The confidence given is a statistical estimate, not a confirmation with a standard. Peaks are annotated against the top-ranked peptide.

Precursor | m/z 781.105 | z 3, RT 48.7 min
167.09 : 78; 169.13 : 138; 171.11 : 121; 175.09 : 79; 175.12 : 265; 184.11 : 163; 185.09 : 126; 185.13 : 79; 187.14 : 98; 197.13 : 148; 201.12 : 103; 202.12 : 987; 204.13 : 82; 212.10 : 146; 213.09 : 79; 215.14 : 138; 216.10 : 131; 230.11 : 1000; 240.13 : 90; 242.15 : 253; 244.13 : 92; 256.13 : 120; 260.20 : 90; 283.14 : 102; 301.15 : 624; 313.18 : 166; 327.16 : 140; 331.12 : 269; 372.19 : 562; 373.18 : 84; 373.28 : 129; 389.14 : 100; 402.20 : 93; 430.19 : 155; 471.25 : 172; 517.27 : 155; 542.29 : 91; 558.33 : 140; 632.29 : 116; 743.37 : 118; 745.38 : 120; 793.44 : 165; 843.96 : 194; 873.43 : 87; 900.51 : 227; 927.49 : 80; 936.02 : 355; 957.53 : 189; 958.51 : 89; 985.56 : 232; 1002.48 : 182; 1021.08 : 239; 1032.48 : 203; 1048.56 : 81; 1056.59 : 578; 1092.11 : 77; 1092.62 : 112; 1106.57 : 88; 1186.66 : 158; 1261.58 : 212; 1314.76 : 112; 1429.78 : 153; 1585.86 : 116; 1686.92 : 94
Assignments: 171.11 int AV; 185.13 int AL; 187.14 y3^2; 197.13 int LT-H2O; 202.12 a2; 212.10 b2-H2O; 215.14 int LT; 230.11 b2; 242.15 int QL; 244.13 int DK; 260.20 y2; 283.14 b3-H2O; 301.15 b3; 313.18 int AAAV; 372.19 b4; 373.28 y3; 430.19 int DKAD; 471.25 b5; 542.29 b6; 793.44 y14^2; 843.96 y15^2; 900.51 y16^2; 936.02 y17^2; 985.56 y18^2; 1021.08 y19^2; 1056.59 y20^2; 1092.11 y21^2; 1092.62 y21^2 isotope; 1186.66 y10; 1314.76 y11; 1429.78 y12; 1585.86 y14; 1686.92 y15
Putative peptide: [Carbamidomethyl]-TAAAVALTGVDKADEKQLELLK (prob. 85%)
Mods: carbamidomethylation on the N-terminus
Theoretical neutral mass: 2340.2900 Da
Cleavages seen: 13 of 21
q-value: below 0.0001
Protein match: 60S ribosomal protein L7a (PHATRDRAFT_23079, B7GA10)
Species: Phaeodactylum tricornutum
Observed mass: 2340.293 Da

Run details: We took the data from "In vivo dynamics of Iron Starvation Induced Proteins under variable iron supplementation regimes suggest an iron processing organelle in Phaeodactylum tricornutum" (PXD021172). Taxon: Phaeodactylum tricornutum. Sample conditions: material: cells. The protease here was trypsin. Data were collected on Q Exactive Plus.